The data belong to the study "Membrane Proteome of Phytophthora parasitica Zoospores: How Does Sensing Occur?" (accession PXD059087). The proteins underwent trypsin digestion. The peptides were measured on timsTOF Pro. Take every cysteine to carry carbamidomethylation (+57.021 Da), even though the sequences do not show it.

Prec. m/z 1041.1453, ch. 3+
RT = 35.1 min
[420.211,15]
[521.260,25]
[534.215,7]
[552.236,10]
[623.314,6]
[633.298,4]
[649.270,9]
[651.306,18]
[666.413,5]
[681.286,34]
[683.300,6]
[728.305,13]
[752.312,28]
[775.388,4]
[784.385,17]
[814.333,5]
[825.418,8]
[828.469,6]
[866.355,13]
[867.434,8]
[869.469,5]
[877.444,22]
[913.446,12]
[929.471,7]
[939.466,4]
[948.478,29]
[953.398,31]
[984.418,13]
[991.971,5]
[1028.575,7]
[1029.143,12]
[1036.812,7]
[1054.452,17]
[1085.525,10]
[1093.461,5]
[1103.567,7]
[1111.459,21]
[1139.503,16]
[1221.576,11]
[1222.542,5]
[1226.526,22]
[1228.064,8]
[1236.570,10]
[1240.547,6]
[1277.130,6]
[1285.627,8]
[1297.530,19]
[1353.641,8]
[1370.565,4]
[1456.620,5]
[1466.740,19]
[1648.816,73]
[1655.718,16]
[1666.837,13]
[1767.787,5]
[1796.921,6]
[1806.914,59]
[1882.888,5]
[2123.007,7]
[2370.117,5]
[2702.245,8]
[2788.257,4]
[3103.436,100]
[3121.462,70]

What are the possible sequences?
TYTDAVCTAGVTLLTVSAADGTSNACTSDAK
Posterior probability: 99%
Other contenders: none found

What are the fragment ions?
1648.816 (b16-H2O); 1806.914 (b18-H2O); 681.286 (y6); 953.398 (y9); 752.312 (y7); 521.260 (y5); 1111.459 (y11); 1297.530 (y13); 1466.740 (b14); 651.306 (b6); 1054.452 (y10); 1139.503 (b11); 1655.718 (y17); 420.211 (y4); 866.355 (y8); 1666.837 (b16); 728.305 (y15²⁺); 552.236 (b5); 649.270 (y13²⁺); 1353.641 (b13); 1285.627 (y26²⁺); 2702.245 (b27); 534.215 (b5-H2O); 1240.547 (b12); 2370.117 (b24); 991.971 (y20²⁺); 1093.461 (y11-H2O); 1222.542 (b12-H2O); 633.298 (b6-H2O)